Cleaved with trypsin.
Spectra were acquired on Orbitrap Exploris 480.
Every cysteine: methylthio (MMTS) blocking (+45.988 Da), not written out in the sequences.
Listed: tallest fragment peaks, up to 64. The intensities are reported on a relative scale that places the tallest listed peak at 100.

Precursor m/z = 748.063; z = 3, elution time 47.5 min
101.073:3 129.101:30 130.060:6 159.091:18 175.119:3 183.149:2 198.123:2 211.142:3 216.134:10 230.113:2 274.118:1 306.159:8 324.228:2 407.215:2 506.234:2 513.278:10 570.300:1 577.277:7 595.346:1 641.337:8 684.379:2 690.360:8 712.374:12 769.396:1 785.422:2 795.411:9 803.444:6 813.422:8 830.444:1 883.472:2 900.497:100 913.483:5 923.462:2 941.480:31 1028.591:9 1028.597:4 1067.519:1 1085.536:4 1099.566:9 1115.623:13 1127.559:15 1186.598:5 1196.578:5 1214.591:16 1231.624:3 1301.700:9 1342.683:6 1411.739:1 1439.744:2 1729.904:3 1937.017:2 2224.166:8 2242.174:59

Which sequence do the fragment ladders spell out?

Precursor: m/z 748.063; charge: 3+; neutral mass: 2241.167 Da.

The y ladder begins at 19.018 (water plus a proton) and is read from the C-terminus:
y1 175.119: +156.101 = R
y2 306.159: +131.040 = M
y4 506.234: +200.075 = a gap, perhaps A + E
y5 577.277: +71.043 = A
y6 690.360: +113.083 = L/I
y7 803.444: +113.084 = L/I
y8 900.497: +97.053 = P
y9 1028.591: +128.094 = K
y10 1115.623: +87.032 = S
y11 1301.700: +186.077 = W
y ion 1729.904: +428.204 = a gap (residues unknown)
End of the y ladder to MH+: 512.27 = a gap (residues unknown)

From a start of one proton (1.007), the b ions read from the N-terminal end:
b ion 513.278: +512.271 = a gap (residues unknown)
b ion 570.300: +57.022 = G
b ion 641.337: +71.037 = A
b ion 712.374: +71.037 = A
b ion 813.422: +101.048 = T
b ion 941.480: +128.058 = Q
b ion 1127.559: +186.079 = W
b ion 1214.591: +87.032 = S
b ion 1342.683: +128.092 = K
b ion 1439.744: +97.061 = P
b ion 1937.017: +497.273 = a gap (residues unknown)
Taking water and the last b ion from MH+ leaves 287.15 = a gap, perhaps M + R, or T + W

So far the sequence reads {512.271}GAATQWSKPLLA{200.075}MR, with masses in place of the unread parts. Any L could be I.

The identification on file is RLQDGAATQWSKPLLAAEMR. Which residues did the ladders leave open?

The gap of 512.271 is RLQD, calculated 512.271.
The gap of 200.075 is AE, calculated 200.080.
The whole peptide comes to 2241.169 Da, against 2241.167 measured.

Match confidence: near certain
Interpreted peaks:
175.12 y1
306.16 y2
506.23 y4
577.28 y5
690.36 y6
803.44 y7
900.50 y8
1028.59 y9
1115.62 y10
1301.70 y11
1729.90 y16
513.28 b4
570.30 b5
641.34 b6
712.37 b7
813.42 b8
407.22 b8^2+
941.48 b9
1127.56 b10
1214.59 b11
1342.68 b12
1439.74 b13
1937.02 b18
883.47 y8-NH3
1411.74 y12-H2O
795.41 b8-H2O
923.46 b9-H2O
1196.58 b11-H2O
684.38 a7
785.42 a8
913.48 a9
1099.57 a10
1186.60 a11
2242.17 p
183.15 int. PL-CO
198.12 int. SK-H2O
211.14 int. PL
216.13 int. SK
230.11 int. TQ
274.12 int. WS
324.23 int. PLL
595.35 int. PLLAAE
159.09 immonium W